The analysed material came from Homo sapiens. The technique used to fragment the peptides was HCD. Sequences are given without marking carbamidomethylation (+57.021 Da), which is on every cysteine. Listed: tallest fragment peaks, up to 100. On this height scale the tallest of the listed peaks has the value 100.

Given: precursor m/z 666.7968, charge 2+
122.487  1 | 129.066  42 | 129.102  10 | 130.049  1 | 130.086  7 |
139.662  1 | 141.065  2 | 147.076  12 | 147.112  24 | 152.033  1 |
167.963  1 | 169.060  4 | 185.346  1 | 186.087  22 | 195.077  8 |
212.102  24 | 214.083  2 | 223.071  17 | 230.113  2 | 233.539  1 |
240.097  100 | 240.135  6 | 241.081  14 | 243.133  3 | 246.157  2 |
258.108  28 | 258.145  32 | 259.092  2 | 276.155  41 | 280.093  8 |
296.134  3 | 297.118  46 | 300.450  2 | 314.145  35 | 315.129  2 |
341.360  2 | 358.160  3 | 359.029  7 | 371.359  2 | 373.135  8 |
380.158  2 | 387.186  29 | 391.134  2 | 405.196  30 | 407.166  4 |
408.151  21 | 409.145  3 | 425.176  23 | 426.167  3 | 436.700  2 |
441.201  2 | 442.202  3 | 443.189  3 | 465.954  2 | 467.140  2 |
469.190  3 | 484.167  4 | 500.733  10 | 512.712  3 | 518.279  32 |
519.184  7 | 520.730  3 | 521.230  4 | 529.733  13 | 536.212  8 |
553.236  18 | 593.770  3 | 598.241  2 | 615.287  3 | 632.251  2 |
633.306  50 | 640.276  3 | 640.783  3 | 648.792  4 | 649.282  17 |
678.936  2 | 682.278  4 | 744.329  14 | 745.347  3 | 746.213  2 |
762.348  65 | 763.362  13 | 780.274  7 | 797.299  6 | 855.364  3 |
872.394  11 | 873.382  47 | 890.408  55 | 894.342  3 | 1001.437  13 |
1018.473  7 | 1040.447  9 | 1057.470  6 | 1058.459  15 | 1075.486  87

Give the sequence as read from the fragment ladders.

The neutral mass is 1331.579 Da for the 2+ precursor at m/z 666.7968.

Start at 19.018 (water plus a proton) and follow the y series from the C-terminus:
y1 147.112: +128.094 = K
y2 276.155: +129.043 = E
y3 405.196: +129.041 = E
y4 518.279: +113.083 = L/I
y5 633.306: +115.027 = D
y6 762.348: +129.042 = E
y7 890.408: +128.060 = Q
y8 1018.473: +128.065 = Q
y9 1075.486: +57.013 = G
Gap from the last y ion to MH+: 257.10 = a mass that would fit A + W, or C(+57.02) + P, or E + Q

From a start of one proton (1.007), the b ions read from the N-terminal end:
b2 258.108: +257.101 = a mass that would fit A + W, or C(+57.02) + P, or E + Q
b3 315.129: +57.021 = G
b4 443.189: +128.060 = Q

Combined: (257.101 Da)GQQEDLEEK. These steps give only the mass of each gap. L = Leu or Ile.

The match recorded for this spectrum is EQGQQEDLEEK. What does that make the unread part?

Gap 257.101 -> EQ (257.101)
Total: 1331.584 Da calculated, 1331.579 Da from the precursor.

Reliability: almost certain, 99%
Matched peaks: y1-H2O = 129.10 | y1-NH3 = 130.09 | y1 = 147.11 | internal QG = 186.09 | a2 = 230.11 | b2-H2O = 240.10 | b2-NH3 = 241.08 | internal LE = 243.13 | b2 = 258.11 | y2-H2O = 258.15 | internal EE = 259.09 | y2 = 276.16 | b3-H2O = 297.12 | internal QGQ = 314.15 | b3 = 315.13 | internal EDL = 358.16 | internal QED = 373.14 | y3-H2O = 387.19 | y3 = 405.20 | b4-H2O = 425.18 | y7-H2O^2 = 436.70 | internal QGQQ = 442.20 | b4 = 443.19 | y8-H2O^2 = 500.73 | y4 = 518.28 | y9-NH3^2 = 529.73 | b5-H2O = 553.24 | y5 = 633.31 | b6-H2O = 682.28 | y6 = 762.35 | b7-H2O = 797.30 | y7-H2O = 872.39 | y7-NH3 = 873.38 | y7 = 890.41 | y8-NH3 = 1001.44 | y8 = 1018.47 | y9-H2O = 1057.47 | y9-NH3 = 1058.46 | y9 = 1075.49